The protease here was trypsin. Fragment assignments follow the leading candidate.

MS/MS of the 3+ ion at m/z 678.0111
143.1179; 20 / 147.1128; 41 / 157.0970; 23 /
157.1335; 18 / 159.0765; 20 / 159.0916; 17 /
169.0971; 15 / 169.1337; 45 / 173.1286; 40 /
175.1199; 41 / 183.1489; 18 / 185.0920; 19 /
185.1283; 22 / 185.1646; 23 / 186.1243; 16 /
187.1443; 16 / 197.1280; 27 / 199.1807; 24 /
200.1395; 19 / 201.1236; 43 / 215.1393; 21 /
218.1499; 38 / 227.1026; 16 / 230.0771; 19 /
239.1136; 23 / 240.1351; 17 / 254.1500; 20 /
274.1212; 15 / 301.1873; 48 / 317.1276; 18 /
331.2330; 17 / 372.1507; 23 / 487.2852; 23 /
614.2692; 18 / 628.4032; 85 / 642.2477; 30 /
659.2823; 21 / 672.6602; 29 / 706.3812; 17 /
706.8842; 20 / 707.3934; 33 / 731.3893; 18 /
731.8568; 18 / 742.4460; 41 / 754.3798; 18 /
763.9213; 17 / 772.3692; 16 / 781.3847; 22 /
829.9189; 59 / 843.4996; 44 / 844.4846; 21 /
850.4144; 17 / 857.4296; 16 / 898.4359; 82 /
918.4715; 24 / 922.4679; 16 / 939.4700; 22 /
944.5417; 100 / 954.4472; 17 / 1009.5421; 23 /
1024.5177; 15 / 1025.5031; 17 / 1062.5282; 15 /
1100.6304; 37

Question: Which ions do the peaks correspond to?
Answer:
147.1128,y1
218.1499,y2
331.2330,y3
628.4032,y6
742.4460,y7
843.4996,y8
944.5417,y9
1100.6304,y11
372.1507,b4
659.2823,b7
772.3692,b8
200.1395,y2-H2O
201.1236,y2-NH3
239.1136,b3-H2O
317.1276,int C(+57.02)GV

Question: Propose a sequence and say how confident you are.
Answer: AANDMGVIC(+57.02)GVTTNPSLIAK - 0.99

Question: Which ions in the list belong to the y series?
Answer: y1, y2, y3, y6, y7, y8, y9 and y11.

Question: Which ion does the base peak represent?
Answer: The peak at m/z 944.5417 comes from y9, that is, the last 9 residues (TTNPSLIAK), charge 1+.

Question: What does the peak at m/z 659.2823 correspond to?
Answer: Peak m/z 659.2823 -> b7: the first 7 residues (AANDMGV), charge 1+.

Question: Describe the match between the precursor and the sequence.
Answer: Compared with the calculated m/z (678.0116), the error amounts to -0.7 ppm.